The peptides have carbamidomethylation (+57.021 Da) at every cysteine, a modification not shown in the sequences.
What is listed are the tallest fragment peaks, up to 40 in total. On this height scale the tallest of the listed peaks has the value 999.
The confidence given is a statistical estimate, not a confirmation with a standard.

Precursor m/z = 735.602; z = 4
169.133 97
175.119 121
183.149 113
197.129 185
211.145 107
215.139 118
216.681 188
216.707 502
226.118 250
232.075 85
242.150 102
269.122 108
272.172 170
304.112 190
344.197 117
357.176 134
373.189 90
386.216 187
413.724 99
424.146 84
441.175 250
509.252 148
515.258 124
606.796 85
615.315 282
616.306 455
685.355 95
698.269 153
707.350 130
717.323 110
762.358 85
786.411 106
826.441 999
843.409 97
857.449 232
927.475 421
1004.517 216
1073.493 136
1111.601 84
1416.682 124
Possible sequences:
1) ACKPDLSAETPVFPGNGDEQPLTENPR | 90%
PTMs: only the fixed ones | Calculated mass: 2938.3767 Da | Intensity explained: 41% | Bonds covered: 10 of 26 | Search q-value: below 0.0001 | Neutral mass: 2938.379 Da
Assigned peaks: {"175.119": "y1 +R", "272.172": "y2 +P", "386.216": "y3 +N", "515.258": "y4 +E", "616.306": "y5 +T", "826.441": "y7 +PL", "413.724": "y7 2+", "762.358": "y14 2+", "232.075": "b2 +AC", "843.409": "b8", "1073.493": "b10 +ET", "1416.682": "b13 +PVF", "344.197": "int. PVF", "441.175": "int. PGNGD"}

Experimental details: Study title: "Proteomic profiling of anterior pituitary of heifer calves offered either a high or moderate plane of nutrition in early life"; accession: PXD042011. organism=Bos taurus. The proteins had been digested by trypsin. Fragment spectra were generated by HCD and measured on Q Exactive HF.